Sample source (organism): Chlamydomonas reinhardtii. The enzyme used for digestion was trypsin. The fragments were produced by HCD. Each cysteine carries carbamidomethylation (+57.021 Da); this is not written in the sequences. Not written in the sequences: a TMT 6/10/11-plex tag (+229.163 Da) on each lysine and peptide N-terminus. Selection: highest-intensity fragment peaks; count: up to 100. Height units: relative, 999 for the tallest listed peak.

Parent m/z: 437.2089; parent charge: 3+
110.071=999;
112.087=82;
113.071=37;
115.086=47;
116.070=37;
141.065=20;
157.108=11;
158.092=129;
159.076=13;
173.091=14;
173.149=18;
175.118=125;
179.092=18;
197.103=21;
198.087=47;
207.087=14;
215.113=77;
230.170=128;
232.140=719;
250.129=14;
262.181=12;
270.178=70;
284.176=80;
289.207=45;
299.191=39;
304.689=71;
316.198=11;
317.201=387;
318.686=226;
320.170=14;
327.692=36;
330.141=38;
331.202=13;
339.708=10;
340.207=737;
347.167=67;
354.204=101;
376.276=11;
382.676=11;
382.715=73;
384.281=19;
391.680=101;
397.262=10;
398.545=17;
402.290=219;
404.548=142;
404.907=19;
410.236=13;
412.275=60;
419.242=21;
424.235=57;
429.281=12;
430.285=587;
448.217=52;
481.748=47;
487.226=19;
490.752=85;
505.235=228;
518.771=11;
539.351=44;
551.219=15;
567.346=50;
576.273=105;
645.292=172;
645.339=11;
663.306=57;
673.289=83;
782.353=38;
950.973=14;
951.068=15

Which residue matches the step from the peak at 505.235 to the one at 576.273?
Peak-to-peak difference 71.038; matches alanine (A), residue mass 71.037.

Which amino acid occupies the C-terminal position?
Arginine (R).

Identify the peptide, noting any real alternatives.
SLHS[+79.9663]AGTDGR
Posterior probability: 99%
Other candidates: nothing close

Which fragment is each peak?
110.071 imm. H; 232.140 y2; 430.285 b2; 317.201 b1; 505.235 y5; 318.686 b4-H3PO4²⁺; 402.290 a2; 645.292 y7-H3PO4; 404.548 parent-H3PO4³⁺; 158.092 y1-NH3; 230.170 intact tag; 175.118 y1; 576.273 y6; 391.680 y8-H3PO4²⁺; 354.204 b5-H3PO4²⁺; 490.752 b8-H3PO4²⁺; 112.087 imm. R-NH3; 284.176 b3²⁺; 215.113 y2-NH3; 382.715 b6-H3PO4²⁺; 347.167 y3; 412.275 b2-H2O; 448.217 y4; 567.346 b3; 289.207 a1; 539.351 a3; 330.141 y3-NH3; 782.353 y8-H3PO4; 141.065 GT-H2O internal; 487.226 y5-H2O; 159.076 GT internal; 157.108 y1-H2O

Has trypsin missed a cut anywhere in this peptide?
Missed sites: 0.

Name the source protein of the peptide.
Uncharacterized protein (CHLRE_16g674600v5, A0A2K3CVH4), residues 11 to 20.

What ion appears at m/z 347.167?
The peak at m/z 347.167 comes from y3, that is, the last 3 residues (DGR), charge 1+.